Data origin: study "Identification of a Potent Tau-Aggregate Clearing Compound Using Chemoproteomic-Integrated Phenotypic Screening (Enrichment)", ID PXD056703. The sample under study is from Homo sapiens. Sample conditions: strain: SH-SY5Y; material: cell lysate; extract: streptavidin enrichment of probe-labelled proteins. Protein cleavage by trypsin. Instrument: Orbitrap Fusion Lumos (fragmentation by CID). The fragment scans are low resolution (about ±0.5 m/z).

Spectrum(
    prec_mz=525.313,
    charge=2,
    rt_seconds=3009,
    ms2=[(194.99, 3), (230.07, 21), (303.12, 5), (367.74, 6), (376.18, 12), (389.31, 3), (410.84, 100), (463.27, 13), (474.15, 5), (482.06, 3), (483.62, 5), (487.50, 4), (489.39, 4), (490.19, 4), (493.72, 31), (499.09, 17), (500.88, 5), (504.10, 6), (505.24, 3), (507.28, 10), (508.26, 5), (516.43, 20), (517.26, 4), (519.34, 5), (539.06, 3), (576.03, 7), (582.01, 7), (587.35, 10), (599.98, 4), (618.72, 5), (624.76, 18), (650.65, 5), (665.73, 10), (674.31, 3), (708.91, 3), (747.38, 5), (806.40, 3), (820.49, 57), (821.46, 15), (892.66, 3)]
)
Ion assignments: y1 +K[TMT6plex] at 376.18 | y2 +S at 463.27 | y5 +PFI at 820.49 | y5²⁺ at 410.84 | b2 +TQ at 230.07 | b4 +PF at 474.15 | b5 +I at 587.35 | b6 +S at 674.31 | precursor-H2O²⁺ at 516.43 | y5 isotope at 821.46
Peptide: TQPFISK[TMT6plex] (0.90)
PTMs: a TMT 6/10/11-plex tag on K7 | Molecular formula: C46[13C]4H81N10[15N]O13 | Matched intensity: 57% | From protein: Signal recognition particle subunit SRP54 (SRP54, P61011) | Protein positions: 287-293 | Measured neutral mass: 1048.611 Da